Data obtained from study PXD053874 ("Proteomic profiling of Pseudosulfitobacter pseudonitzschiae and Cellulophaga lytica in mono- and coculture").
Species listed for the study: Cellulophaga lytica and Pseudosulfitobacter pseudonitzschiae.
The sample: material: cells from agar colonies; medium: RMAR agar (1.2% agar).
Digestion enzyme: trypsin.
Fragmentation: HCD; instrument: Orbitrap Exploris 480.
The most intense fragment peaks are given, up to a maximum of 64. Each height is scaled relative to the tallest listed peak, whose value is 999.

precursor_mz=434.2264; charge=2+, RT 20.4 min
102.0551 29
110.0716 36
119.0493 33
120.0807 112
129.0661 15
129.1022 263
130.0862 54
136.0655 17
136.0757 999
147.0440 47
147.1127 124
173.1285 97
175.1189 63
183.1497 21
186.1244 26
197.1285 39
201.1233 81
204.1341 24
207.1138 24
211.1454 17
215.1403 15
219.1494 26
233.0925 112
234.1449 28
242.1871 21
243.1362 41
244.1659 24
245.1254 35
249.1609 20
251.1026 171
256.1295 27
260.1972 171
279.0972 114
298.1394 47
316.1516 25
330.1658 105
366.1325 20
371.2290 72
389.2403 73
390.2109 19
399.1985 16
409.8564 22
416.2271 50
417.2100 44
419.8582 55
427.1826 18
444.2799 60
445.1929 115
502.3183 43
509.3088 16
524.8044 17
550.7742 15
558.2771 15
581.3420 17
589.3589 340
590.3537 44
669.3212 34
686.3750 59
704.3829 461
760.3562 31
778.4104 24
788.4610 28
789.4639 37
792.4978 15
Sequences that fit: {"YDSLEIK": "99%"}
Modifications: none
Calculated monoisotopic mass: 866.4385 Da
Error: -0.3 ppm
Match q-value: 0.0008
Protein match: ATP synthase subunit beta (atpD, F0RER9)
Position in protein: 30-36
Observed mass: 866.438 Da
Residues the ladder does not order: none
Annotated peaks: 136.0757: Imm-Y, 704.3829: y6, 589.3589: y5, 129.1022: y1-18, 260.1972: y2, 251.1026: a2, 147.1127: y1, 445.1929: internal DSLE, 279.0972: b2, 330.1658: internal SLE, 173.1285: internal SL-28, 201.1233: internal SL, 389.2403: y3, 371.2290: y3-18, 686.3750: y6-18, 130.0862: y1-17, 298.1394: internal DSL-18, 502.3183: y4, 243.1362: internal LE, 102.0551: Imm-E, 316.1516: internal DSL, 242.1871: y2-18, 366.1325: b3, 215.1403: internal LE-28